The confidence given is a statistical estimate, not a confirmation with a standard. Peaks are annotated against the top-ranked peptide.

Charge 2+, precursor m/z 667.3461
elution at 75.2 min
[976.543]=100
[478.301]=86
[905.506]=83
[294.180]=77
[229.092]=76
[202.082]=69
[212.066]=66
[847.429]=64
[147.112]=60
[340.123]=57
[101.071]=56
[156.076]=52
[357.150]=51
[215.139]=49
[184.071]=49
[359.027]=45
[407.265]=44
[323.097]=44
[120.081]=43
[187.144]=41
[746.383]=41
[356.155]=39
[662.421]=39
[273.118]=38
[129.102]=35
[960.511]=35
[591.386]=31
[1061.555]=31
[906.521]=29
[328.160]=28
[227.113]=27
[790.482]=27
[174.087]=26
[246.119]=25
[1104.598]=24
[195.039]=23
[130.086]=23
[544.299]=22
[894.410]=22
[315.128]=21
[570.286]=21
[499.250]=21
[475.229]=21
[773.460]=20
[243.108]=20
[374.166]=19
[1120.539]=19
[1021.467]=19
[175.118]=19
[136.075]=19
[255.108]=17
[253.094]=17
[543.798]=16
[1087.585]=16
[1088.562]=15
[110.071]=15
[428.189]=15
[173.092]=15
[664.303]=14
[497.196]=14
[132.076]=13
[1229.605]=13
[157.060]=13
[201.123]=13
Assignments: 156.076 [y1], 227.113 [y2], 328.160 [y3], 475.229 [y4], 746.383 [y7], 847.429 [y8], 960.511 [y9], 1061.555 [y10], 202.082 [b2], 273.118 [b3], 374.166 [b4], 184.071 [b2-H2O], 255.108 [b3-H2O], 356.155 [b4-H2O], 570.286 [b6-H2O], 174.087 [a2], 110.071 [imm H], 120.081 [imm F]
Plausible peptides:
* NSATLTGTLFTAH - 90%
Molecular formula: C58H92N16O20; Theoretical neutral mass: 1332.6674 Da; Error: +7.7 ppm; Intensity explained: 29%; Cleavages seen: 9 of 12; Neutral mass: 1332.678 Da; Termini: one end was not made by the enzyme
Likely interfering peptide: NNQADQAIALFK (2+), giving 147.112 [y1], 229.092 [b2], 294.180 [y2], 357.150 [b3], 407.265 [y3], 428.189 [b4], 478.301 [y4], 591.386 [y5], 662.421 [y6], 790.482 [y7], 905.506 [y8], 976.543 [y9], 1104.598 [y10]

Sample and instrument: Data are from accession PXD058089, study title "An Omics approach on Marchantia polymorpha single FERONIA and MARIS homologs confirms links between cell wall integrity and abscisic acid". Organism of origin: Marchantia polymorpha. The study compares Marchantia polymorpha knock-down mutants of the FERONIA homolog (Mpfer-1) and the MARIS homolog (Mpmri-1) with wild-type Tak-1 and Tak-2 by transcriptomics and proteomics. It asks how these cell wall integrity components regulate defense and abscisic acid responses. The sample: run type: fraction series; material: thallus with rhizoids; pooled conditions: Tak-1, Tak-2, Mpfer-1, Mpmri-1; extract: strong cation exchange fractionation; fraction: SCX fraction 5. Protease used: trypsin. Fragmentation by HCD; spectra measured on Q Exactive Plus.